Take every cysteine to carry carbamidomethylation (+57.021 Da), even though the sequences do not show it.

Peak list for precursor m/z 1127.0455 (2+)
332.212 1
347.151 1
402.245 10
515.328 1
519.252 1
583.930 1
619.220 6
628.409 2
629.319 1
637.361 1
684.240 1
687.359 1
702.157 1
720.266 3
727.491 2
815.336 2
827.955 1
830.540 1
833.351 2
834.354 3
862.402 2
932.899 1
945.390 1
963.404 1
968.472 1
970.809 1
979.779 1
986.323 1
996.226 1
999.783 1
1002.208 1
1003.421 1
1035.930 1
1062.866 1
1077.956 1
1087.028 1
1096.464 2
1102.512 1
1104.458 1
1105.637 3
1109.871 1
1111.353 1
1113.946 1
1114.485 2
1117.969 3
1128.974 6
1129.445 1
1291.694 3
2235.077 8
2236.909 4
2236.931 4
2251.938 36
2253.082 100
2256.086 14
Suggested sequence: STEGDETIEGEYNTVLIAVGR
Confidence: 90%
Modifications: none
Molecular formula: C95H153N25O38
Cleavages seen: 10 of 20
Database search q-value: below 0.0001
Annotated peaks:
402.245: y4
515.328: y5
619.220: b6
628.409: y6
720.266: b7
727.491: y7
815.336: b8-H2O
833.351: b8
968.472: y18^2
1105.637: y10
1291.694: y12
2253.082: precursor

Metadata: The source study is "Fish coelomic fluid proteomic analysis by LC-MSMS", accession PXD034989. enzyme=trypsin. The measurements were made on timsTOF Pro.